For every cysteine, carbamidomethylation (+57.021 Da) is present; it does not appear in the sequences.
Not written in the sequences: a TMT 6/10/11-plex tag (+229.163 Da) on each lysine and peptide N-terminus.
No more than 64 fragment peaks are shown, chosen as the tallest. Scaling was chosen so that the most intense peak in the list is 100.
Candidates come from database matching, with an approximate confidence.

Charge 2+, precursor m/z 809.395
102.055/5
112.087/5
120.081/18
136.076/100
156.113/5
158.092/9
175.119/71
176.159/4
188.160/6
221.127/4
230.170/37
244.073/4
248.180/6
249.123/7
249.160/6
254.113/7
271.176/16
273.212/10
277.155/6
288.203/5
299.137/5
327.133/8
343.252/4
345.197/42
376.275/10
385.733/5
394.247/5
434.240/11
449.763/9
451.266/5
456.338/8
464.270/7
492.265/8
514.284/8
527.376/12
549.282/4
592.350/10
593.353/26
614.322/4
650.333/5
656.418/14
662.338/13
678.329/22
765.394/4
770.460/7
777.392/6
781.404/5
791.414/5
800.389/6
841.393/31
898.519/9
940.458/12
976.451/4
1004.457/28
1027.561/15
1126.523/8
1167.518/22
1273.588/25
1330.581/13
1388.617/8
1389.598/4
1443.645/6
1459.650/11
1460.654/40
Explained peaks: 175.119 y1, 288.203 y2, 451.266 y3, 777.392 y5, 940.458 y6, 1126.523 y8, 1273.588 y9, 345.197 b1, 492.265 b2, 549.282 b3, 678.329 b4, 841.393 b5, 1004.457 b6, 1167.518 b7, 1330.581 b8, 158.092 y1-NH3, 271.176 y2-NH3, 434.240 y3-NH3, 464.270 a2, 650.333 a4, 800.389 prec-H2O++, 249.160 internal YL-CO, 277.155 internal YL, 299.137 internal YY-CO, 327.133 internal YY, 102.055 imm. E, 112.087 imm. R-NH3, 120.081 imm. F, 136.076 imm. Y, 230.170 cleaved tag
Candidates:
  DFGEYYYYLR	99%
Formula: C76[13C]4H105N14[15N]O21; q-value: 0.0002; Taxon: Oceanidesulfovibrio marinus

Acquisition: Sample species: Oceanidesulfovibrio marinus. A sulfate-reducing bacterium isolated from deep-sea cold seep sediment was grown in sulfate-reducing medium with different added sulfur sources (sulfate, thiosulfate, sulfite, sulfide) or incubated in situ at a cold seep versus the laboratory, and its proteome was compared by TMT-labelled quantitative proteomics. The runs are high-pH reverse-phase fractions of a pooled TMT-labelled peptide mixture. Conditions of this sample: run type: fraction series; strain: CS1; material: cells. The proteins had been digested by trypsin. Peptides were fragmented with HCD and the spectra were recorded on Q Exactive Plus.